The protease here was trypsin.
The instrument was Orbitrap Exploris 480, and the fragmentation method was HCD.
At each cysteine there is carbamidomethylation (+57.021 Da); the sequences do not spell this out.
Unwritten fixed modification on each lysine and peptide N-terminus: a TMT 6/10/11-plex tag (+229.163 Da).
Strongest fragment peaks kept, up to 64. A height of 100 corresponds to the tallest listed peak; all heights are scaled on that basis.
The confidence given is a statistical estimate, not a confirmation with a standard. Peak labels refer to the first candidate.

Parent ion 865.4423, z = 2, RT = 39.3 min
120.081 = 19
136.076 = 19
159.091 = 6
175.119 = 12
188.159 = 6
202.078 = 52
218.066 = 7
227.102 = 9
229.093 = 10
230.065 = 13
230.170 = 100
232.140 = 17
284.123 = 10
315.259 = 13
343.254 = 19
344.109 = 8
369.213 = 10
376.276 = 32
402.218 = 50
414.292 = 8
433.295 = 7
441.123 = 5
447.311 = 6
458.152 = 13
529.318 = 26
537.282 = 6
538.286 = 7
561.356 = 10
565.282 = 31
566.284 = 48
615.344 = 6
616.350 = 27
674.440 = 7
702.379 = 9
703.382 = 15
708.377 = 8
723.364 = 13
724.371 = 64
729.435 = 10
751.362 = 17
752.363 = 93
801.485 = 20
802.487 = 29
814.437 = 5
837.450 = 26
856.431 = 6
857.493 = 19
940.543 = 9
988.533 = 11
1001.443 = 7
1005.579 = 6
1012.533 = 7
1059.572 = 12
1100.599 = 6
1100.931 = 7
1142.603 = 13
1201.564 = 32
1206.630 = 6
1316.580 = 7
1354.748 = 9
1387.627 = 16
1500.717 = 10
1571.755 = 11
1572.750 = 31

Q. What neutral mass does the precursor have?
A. 1728.870 Da, i.e. (m/z − 1.00728) × 2.

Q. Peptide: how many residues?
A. 13 amino acid residues.

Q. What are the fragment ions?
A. 175.12 (y1), 232.14 (y2), 1001.44 (y8), 1201.56 (y10), 1387.63 (y12), 343.25 (b1), 414.29 (b2), 529.32 (b3), 616.35 (b4), 729.44 (b5), 857.49 (b6), 988.53 (b7), 1059.57 (b8), 1206.63 (b9), 315.26 (a1), 856.43 (prec-18^2), 120.08 (imm F), 136.08 (imm Y), 230.17 (cleaved tag)

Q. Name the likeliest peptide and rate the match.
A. LADSIQMAFYEGR
Chance of being right: 0.99
Other possibilities: none